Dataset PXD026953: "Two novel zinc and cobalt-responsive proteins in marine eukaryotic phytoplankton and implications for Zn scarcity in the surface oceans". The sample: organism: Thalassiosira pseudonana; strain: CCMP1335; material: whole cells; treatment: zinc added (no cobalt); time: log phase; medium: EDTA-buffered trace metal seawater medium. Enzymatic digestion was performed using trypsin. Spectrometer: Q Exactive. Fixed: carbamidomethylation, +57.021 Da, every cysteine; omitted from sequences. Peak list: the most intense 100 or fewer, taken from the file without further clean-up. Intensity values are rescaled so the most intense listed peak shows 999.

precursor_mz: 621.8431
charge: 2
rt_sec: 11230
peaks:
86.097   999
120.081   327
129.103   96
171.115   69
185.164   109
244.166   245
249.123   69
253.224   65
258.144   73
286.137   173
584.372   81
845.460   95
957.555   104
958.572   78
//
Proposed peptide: DGILEMLQVPK
Assignment confidence: 90%
Modifications: none
Error: +2.2 ppm
Bond coverage: 3 of 10
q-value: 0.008
Neutral mass: 1241.672 Da
Matched peaks:
  244.17 y2
  584.37 y5
  957.56 y8
  286.14 b3
  129.10 y1-H2O
  258.14 a3
  171.12 internal GI
  86.10 Imm-L/I